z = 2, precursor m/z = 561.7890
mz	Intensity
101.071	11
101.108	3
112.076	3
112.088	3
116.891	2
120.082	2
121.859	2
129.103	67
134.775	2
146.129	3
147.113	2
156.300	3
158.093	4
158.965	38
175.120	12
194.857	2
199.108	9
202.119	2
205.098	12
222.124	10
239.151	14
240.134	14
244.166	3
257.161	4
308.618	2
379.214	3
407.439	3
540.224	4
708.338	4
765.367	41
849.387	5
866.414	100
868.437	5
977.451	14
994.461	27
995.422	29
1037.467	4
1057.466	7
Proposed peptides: {"KQTGGSGQFGR": 0.99}
Modifications: none
Monoisotopic mass: 1121.5578 Da
Precursor error: +5.1 ppm
Intensity explained: 58%
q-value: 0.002
Protein: Elongation factor G (fusA, A0AA87NRK8)
Position in protein: 495-505
Neutral mass: 1121.563 Da
Order not shown by the fragments: G5-Q8, F9-G10
Peak assignments: imm. Q at 101.071, a1+ at 101.108, imm. R-NH3 at 112.088, imm. F at 120.082, y1-NH3+ at 158.093, y1+ at 175.120, FG internal at 205.098, b2-H2O+ at 239.151, b2-NH3+ at 240.134, b2+ at 257.161, y3+ at 379.214, y7+ at 708.338, y8+ at 765.367, y9-NH3+ at 849.387, y9+ at 866.414, y10-NH3+ at 977.451, y10+ at 994.461

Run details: Conditions of this sample: organism: Treponema sp. T19; material: cell pellet. Protease used: trypsin. Data were collected on Q Exactive.